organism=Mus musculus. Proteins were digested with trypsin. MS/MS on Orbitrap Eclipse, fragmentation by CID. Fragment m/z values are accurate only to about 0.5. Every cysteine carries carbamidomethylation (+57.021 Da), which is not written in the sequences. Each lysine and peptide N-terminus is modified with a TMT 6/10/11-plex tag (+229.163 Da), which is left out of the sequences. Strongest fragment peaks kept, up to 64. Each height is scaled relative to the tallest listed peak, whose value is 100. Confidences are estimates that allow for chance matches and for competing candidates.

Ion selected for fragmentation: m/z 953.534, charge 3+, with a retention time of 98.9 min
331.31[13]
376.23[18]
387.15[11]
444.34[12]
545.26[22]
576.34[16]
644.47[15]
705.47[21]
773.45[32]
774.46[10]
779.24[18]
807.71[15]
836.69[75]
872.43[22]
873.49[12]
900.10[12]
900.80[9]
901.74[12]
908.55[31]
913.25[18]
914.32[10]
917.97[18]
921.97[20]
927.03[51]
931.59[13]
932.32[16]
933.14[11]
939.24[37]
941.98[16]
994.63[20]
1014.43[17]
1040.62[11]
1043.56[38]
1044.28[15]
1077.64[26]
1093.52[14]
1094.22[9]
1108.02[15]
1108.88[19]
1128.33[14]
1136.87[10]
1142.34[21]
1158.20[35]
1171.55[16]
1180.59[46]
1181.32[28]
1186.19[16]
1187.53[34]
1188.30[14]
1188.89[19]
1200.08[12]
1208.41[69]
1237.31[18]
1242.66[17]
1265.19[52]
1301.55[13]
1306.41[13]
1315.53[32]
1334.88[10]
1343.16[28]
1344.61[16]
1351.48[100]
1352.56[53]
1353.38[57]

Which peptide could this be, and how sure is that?
TLTVEVSVETIRNPQQEESLK [confident]

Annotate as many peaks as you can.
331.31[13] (?)
376.23[18] (y_1)
387.15[11] (?)
444.34[12] (b_2)
545.26[22] (b_3)
576.34[16] (y_3)
644.47[15] (?)
705.47[21] (y_4)
773.45[32] (b_5)
774.46[10] (b_5+i)
779.24[18] (b_12(2+))
807.71[15] (?)
836.69[75] (b_13(2+) or y_12(2+))
872.43[22] (b_6)
873.49[12] (b_6+i)
900.10[12] (?)
900.80[9] (y_13(2+))
901.74[12] (?)
908.55[31] (?)
913.25[18] (?)
914.32[10] (?)
917.97[18] (?)
921.97[20] (?)
927.03[51] (?)
931.59[13] (?)
932.32[16] (?)
933.14[11] (?)
939.24[37] (?)
941.98[16] (?)
994.63[20] (?)
1014.43[17] (?)
1040.62[11] (b_8-H2O)
1043.56[38] (y_16(2+))
1044.28[15] (?)
1077.64[26] (b_17(2+))
1093.52[14] (?)
1094.22[9] (?)
1108.02[15] (y_17(2+))
1108.88[19] (?)
1128.33[14] (?)
1136.87[10] (?)
1142.34[21] (b_18(2+))
1158.20[35] (?)
1171.55[16] (?)
1180.59[46] (?)
1181.32[28] (?)
1186.19[16] (?)
1187.53[34] (y_8)
1188.30[14] (?)
1188.89[19] (?)
1200.08[12] (?)
1208.41[69] (y_19(2+))
1237.31[18] (?)
1242.66[17] (?)
1265.19[52] (?)
1301.55[13] (y_9)
1306.41[13] (?)
1315.53[32] (?)
1334.88[10] (?)
1343.16[28] (?)
1344.61[16] (?)
1351.48[100] (?)
1352.56[53] (?)
1353.38[57] (?)

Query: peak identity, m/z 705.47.
The annotation at m/z 705.47 is y_4, which stands for the last 4 residues (ESLK), charge 1+.

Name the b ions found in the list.
b2, b3, b5, b6, b12, b17 and b18.

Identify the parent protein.
BAG family molecular chaperone regulator 2 (Bag2, Q91YN9), residues 91 to 111.

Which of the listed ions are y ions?
y1, y3, y4, y8, y9, y13, y16, y17 and y19.